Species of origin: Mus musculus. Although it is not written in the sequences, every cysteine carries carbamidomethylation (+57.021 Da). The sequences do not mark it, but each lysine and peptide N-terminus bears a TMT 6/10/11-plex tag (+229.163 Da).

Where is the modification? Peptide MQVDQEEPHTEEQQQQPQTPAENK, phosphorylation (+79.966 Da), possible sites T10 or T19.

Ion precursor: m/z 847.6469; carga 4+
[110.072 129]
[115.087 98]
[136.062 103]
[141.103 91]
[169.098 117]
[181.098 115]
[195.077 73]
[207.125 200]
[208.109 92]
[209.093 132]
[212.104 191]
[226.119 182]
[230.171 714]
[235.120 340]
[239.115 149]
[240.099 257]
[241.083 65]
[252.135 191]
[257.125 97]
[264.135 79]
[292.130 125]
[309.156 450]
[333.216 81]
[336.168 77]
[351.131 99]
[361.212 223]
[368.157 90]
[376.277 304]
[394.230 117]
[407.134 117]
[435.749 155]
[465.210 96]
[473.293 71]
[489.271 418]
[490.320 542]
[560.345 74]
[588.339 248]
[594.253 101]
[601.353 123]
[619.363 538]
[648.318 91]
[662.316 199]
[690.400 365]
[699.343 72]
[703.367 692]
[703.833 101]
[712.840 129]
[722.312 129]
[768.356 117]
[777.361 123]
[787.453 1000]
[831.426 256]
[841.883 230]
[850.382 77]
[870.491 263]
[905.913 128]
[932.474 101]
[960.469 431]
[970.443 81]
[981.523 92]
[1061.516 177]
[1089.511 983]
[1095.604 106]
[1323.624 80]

Site assignment: T19 (MQVDQEEPHTEEQQQQPQT(+79.97)PAENK). Localization to T19 is in line with b10^2 at 712.840, b12^2 at 841.883 and b13^2 at 905.913; localization to T10 is not.

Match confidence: 0.99
Fragment annotation:
ion	m/z
immonium H	110.072
internal PA-CO	141.103
internal PA	169.098
internal PH-CO	207.125
internal QP	226.119
intact tag	230.171
internal PH	235.120
internal HT	239.115
internal QQ	257.125
a1	333.216
internal PHT	336.168
b1	361.212
internal HTE	368.157
y1	376.277
y5^2	394.230
internal PQT(+79.97)	407.134
y6-H3PO4^2	435.749
internal EPHT	465.210
y2-NH3	473.293
b2	489.271
y2	490.320
a3	560.345
b3	588.339
internal PHTEE	594.253
y3-H2O	601.353
y3	619.363
b9^2	662.316
y4	690.400
b4	703.367
b10-H2O^2	703.833
b10^2	712.840
internal PHTEEQ	722.312
b11-H2O^2	768.356
b11^2	777.361
y5	787.453
b5	831.426
b12^2	841.883
y6-H3PO4	870.491
b13^2	905.913
a6	932.474
b6	960.469
a7	1061.516
b7	1089.511
y8-H3PO4	1095.604
b9	1323.624